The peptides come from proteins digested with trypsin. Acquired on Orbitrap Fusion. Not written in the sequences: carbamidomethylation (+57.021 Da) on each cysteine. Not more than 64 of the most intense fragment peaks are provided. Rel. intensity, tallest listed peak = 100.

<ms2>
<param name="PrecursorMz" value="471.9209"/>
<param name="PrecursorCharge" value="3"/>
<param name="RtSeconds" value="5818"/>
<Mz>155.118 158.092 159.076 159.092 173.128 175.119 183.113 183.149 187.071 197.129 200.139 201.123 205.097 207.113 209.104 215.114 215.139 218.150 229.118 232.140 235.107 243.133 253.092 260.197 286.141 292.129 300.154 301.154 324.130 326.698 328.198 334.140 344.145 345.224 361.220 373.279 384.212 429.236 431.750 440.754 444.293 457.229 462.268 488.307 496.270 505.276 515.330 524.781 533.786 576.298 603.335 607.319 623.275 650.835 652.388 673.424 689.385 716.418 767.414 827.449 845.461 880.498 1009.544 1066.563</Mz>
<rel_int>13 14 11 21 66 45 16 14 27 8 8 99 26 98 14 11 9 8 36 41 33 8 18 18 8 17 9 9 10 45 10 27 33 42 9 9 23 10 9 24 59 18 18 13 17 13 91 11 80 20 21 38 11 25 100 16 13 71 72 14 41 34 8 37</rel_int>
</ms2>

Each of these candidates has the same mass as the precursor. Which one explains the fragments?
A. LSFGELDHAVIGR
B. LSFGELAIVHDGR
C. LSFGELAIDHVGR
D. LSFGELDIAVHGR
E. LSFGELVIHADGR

Choice A (LSFGELDHAVIGR).

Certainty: high, 99%
Peak annotations:
- y6, 652.388
- b2, 201.123
- internal SF-28, 207.113
- y5, 515.330
- y10^2+, 533.786
- y7, 767.414
- a2, 173.128
- y4, 444.293
- y6^2+, 326.698
- y1, 175.119
- y3, 345.224
- y2, 232.140
- y11^2+, 607.319
- y10, 1066.563
- y8, 880.498
- internal SF, 235.107
- internal FGE, 334.140
- internal GE, 187.071
- internal FG, 205.097
- y12^2+, 650.835
- y8^2+, 440.754
- y7^2+, 384.212
- internal DH, 253.092
- y9-18^2+, 496.270
- internal SFG, 292.129
- b2-18, 183.113
- y1-17, 158.092
- internal HA, 209.104
- y9^2+, 505.276
- y2-17, 215.114
- y10-18^2+, 524.781
- internal GE-28, 159.076
- y3-17, 328.198
- internal DHA, 324.130
- internal EL-28, 215.139
- internal GEL, 300.154
- y8-18^2+, 431.750
- internal EL, 243.133
- y9, 1009.544
Further peaks fit a co-eluting peptide: VELDDLLK (2+), giving b2 229.118, y2 260.197, y3 373.279, b4 457.229, y4 488.307, y5 603.335, y6 716.418, y7 845.461